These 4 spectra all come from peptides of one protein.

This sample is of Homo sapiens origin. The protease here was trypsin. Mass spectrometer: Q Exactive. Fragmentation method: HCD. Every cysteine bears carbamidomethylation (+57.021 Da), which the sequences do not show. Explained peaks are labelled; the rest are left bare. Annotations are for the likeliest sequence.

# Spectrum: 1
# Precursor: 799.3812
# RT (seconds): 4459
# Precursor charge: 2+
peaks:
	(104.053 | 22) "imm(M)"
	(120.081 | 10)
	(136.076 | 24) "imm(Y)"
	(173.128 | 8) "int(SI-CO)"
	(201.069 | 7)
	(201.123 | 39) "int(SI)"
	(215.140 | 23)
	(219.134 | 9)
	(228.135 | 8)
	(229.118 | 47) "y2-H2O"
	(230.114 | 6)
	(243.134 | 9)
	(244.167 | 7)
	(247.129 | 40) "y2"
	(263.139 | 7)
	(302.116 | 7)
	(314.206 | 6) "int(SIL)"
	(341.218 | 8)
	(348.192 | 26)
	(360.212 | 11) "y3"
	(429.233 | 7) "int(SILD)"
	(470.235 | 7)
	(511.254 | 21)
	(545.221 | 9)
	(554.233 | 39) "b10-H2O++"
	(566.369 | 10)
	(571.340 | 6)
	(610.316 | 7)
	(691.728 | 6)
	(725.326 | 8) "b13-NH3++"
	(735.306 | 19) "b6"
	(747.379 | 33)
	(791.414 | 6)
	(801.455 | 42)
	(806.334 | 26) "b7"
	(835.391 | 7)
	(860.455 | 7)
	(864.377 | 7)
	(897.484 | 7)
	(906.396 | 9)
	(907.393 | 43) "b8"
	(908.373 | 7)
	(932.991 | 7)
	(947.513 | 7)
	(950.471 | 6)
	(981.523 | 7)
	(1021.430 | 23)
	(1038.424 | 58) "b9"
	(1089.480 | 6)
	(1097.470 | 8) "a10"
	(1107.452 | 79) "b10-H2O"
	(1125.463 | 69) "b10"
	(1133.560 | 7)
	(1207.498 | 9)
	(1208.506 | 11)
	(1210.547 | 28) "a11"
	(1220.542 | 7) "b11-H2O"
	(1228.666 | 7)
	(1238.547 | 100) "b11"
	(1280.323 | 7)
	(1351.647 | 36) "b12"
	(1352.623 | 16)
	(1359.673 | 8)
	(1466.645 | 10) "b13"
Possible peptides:
- YRGDQDATMSILDI, 99%

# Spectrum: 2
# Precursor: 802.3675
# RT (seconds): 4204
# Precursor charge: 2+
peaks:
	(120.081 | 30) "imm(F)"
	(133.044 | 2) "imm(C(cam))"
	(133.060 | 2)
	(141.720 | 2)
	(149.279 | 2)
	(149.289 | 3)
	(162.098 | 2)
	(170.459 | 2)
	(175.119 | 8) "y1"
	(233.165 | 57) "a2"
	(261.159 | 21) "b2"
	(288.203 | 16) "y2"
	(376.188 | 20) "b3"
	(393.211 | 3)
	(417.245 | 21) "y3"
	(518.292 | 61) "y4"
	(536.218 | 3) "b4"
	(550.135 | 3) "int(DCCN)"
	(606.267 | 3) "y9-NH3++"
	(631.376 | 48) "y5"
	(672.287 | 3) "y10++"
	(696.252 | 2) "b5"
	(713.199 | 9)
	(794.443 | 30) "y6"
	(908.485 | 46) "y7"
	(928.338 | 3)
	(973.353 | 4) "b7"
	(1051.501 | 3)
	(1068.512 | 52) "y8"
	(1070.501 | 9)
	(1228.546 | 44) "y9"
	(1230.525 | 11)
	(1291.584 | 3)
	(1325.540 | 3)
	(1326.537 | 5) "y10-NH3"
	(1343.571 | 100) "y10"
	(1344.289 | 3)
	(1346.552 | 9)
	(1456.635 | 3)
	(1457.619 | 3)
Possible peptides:
- FLDCCNYITELR, 99%

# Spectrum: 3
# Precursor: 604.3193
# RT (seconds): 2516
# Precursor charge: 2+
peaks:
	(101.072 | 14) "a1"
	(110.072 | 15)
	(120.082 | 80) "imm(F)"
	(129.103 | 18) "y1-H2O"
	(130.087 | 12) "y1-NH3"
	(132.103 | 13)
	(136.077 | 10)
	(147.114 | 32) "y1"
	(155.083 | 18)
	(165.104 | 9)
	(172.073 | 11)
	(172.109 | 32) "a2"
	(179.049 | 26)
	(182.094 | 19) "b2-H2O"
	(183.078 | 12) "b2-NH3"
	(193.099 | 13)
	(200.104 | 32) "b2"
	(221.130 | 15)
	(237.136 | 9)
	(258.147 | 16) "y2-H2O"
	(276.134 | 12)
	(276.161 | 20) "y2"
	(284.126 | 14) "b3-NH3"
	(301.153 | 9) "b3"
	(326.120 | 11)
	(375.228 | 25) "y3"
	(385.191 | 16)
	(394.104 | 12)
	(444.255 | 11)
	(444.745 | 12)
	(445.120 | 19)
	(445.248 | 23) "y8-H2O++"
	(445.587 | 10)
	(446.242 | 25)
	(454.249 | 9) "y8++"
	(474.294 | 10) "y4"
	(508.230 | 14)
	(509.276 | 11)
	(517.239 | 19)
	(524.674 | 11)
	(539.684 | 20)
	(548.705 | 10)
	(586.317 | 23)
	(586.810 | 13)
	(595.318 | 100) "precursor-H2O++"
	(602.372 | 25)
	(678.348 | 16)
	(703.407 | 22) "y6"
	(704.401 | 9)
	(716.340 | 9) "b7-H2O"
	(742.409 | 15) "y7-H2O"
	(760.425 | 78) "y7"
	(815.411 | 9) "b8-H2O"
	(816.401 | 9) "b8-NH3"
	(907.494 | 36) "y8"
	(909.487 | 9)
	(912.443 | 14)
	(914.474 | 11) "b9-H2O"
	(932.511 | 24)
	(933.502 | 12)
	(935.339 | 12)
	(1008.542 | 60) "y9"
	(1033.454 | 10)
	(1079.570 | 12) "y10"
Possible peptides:
- QATFGTQVVEK, 99%

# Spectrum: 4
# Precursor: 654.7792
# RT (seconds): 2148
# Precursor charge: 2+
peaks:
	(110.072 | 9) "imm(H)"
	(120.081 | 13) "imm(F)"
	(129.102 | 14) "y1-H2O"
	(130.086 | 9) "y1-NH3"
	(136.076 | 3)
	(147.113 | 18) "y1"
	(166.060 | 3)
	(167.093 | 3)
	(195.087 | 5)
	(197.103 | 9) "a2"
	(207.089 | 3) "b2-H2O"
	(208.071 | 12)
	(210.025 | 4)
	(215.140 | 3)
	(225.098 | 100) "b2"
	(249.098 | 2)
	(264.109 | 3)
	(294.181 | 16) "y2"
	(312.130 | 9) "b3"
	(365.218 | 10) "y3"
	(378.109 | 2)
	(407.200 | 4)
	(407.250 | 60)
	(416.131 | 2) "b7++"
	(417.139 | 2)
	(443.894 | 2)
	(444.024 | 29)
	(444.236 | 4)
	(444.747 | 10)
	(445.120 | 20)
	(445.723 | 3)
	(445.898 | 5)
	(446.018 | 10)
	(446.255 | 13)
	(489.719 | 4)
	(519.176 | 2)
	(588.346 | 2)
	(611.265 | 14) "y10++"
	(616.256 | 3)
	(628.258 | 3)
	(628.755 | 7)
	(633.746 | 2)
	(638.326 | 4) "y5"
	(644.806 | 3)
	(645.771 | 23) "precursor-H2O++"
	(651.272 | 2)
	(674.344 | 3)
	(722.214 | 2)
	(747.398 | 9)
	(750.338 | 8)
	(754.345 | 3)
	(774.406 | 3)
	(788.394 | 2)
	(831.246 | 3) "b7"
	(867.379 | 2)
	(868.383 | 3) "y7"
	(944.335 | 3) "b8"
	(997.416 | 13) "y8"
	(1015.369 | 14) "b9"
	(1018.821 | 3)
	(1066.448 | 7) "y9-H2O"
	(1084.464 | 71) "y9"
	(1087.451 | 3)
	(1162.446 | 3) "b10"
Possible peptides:
- SHSEDDCLAFK, 99%

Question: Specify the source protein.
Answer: Complement C3 (C3, P01024).